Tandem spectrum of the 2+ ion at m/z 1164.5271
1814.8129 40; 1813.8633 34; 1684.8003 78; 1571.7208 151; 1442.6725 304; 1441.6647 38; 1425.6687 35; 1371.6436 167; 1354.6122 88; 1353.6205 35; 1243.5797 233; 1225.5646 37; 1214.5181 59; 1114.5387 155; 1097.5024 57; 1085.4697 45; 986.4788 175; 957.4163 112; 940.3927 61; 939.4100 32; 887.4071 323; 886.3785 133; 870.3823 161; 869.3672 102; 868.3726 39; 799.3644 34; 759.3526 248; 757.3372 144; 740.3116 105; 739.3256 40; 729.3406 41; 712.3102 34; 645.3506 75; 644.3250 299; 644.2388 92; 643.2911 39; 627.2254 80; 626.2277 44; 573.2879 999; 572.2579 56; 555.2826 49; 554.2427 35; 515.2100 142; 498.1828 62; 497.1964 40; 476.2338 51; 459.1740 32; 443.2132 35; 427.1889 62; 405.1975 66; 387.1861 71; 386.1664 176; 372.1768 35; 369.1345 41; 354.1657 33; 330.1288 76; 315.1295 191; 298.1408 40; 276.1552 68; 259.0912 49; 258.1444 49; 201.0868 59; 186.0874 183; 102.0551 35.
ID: NAEAEELEAQEQVQDAPAEEK (very high)
Chemical formula: C95H150N26O42
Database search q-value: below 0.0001
Source protein: Protein GrpE (grpE, B2UL08)
Position in protein: 9-29
Organism: Akkermansia muciniphila
Order not shown by the fragments: N1-A2, E20-K21
Ion assignments:
102.06: immonium E
186.09: b2
201.09: int AE
258.14: y2-H2O
259.09: int EE
276.16: y2
298.14: int PAE
315.13: b3
330.13: int EAE
354.17: int EEL-H2O
372.18: int EEL
386.17: b4
387.19: y3-H2O
405.20: y3
443.21: int AEEL
459.17: int EAEE
476.23: y4
497.20: b5-H2O
498.18: b5-NH3
515.21: b5
555.28: y5-H2O
573.29: y5
627.23: b6-NH3
644.33: y6
729.34: a7
739.33: b7-H2O
740.31: b7-NH3
757.34: b7
759.35: y7
868.37: b8-H2O
870.38: y8-NH3
886.38: b8
887.41: y8
939.41: b9-H2O
940.39: b9-NH3
957.42: b9
986.48: y9
1085.47: b10
1097.50: y10-NH3
1114.54: y10
1214.52: b11
1225.56: y11-H2O
1243.58: y11
1353.62: y12-H2O
1354.61: y12-NH3
1371.64: y12
1442.67: y13
1571.72: y14
1684.80: y15

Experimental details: The sample analysed here came from Akkermansia muciniphila ATCC BAA-835. Experimental condition: strain: MucT (ATCC BAA-835); material: cells; medium: basal medium; treatment: vehicle control; time: 12 h. Enzymatic digestion was performed using trypsin. Spectra were acquired by HCD fragmentation; the instrument was Orbitrap Exploris 480.